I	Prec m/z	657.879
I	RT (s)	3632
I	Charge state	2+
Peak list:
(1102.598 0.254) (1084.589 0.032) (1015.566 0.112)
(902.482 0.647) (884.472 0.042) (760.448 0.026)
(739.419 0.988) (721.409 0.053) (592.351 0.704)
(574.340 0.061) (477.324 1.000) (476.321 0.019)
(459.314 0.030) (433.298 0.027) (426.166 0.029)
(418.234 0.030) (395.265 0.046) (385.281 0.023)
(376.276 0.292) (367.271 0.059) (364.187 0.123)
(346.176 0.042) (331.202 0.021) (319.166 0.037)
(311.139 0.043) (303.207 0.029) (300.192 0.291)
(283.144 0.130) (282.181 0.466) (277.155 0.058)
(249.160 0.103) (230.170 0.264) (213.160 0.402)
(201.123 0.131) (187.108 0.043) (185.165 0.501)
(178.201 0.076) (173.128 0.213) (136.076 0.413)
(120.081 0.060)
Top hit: LVSLYFDTK(+229.16)
Chance of being right: 99%
Mods: a TMT 6/10/11-plex tag on K9
Monoisotopic mass: 1313.7434 Da
Bond coverage: 7 of 8
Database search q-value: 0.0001
Measured neutral mass: 1313.743 Da
Peaks accounted for: 376.276 is y1, 477.324 is y2, 592.351 is y3, 739.419 is y4, 902.482 is y5, 1015.566 is y6, 1102.598 is y7, 213.160 is b2, 300.192 is b3, 459.314 is y2-H2O, 574.340 is y3-H2O, 721.409 is y4-H2O, 884.472 is y5-H2O, 1084.589 is y7-H2O, 282.181 is b3-H2O, 395.265 is b4-H2O, 185.165 is a2, 173.128 is int. SL-CO, 187.108 is int. VS, 201.123 is int. SL, 249.160 is int. LY-CO, 277.155 is int. LY, 283.144 is int. YF-CO, 311.139 is int. YF, 346.176 is int. SLY-H2O, 364.187 is int. SLY, 426.166 is int. YFD, 120.081 is immonium F, 136.076 is immonium Y, 230.170 is tag ion

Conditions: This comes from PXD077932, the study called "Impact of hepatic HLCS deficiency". Species sampled: Mus musculus. Sample conditions: run type: fraction series; material: liver; genotype: Hlcs floxed; time: 24 h fasted; tmt mix: eGFP-injected control and iCre-injected Hlcs liver knockout; fraction: 8. The protease here was trypsin. Which instrument and fragmentation? Orbitrap Fusion Lumos and HCD.